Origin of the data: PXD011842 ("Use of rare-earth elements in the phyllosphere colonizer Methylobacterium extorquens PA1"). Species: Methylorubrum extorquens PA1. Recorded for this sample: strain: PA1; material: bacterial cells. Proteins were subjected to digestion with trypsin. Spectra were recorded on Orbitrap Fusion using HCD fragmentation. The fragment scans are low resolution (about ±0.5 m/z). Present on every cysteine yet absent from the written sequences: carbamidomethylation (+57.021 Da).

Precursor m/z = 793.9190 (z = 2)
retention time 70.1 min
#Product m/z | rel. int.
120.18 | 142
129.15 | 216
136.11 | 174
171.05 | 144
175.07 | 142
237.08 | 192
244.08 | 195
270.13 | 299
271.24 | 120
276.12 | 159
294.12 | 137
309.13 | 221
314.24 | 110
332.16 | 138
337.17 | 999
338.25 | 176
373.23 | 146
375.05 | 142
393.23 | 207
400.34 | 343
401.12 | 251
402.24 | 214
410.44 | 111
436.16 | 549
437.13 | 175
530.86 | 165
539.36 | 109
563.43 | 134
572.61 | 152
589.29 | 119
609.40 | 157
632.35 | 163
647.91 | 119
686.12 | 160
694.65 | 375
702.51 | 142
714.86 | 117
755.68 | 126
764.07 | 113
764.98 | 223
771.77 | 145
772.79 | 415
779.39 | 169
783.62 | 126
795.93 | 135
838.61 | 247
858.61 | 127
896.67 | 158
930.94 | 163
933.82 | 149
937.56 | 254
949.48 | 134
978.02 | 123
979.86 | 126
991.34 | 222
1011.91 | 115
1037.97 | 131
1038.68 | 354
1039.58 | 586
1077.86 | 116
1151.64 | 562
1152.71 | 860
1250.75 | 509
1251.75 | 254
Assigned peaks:
m/z 175.07: y1
m/z 609.40: y5
m/z 838.61: y7
m/z 937.56: y8
m/z 1038.68: y9
m/z 1151.64: y10
m/z 1250.75: y11
m/z 694.65: y12++
m/z 337.17: b3
m/z 436.16: b4
m/z 632.35: b6-H2O
m/z 309.13: a3
m/z 136.11: immonium Y
m/z 437.13: b4 isotope
m/z 1251.75: y11 isotope
Sequences that fit:
- [+43.0058]-GVHVITVNDYLASR (prob. 0.85)
- anything else (prob. 0.15)
Modified residues: carbamylation on the N-terminus | Molecular formula: C69H111N21O22 | Theoretical neutral mass: 1585.8213 Da | Precursor error: +1.4 ppm | Backbone bonds with an ion: 8 of 13 | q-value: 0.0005 | Protein: Protein translocase subunit SecA (secA, B7KUB4) | Protein positions: 125-138 | Protein's organism: Methylorubrum extorquens | Precursor neutral mass: 1585.823 Da | Order taken from the database: G1-V2, N8-D9, Y10-S13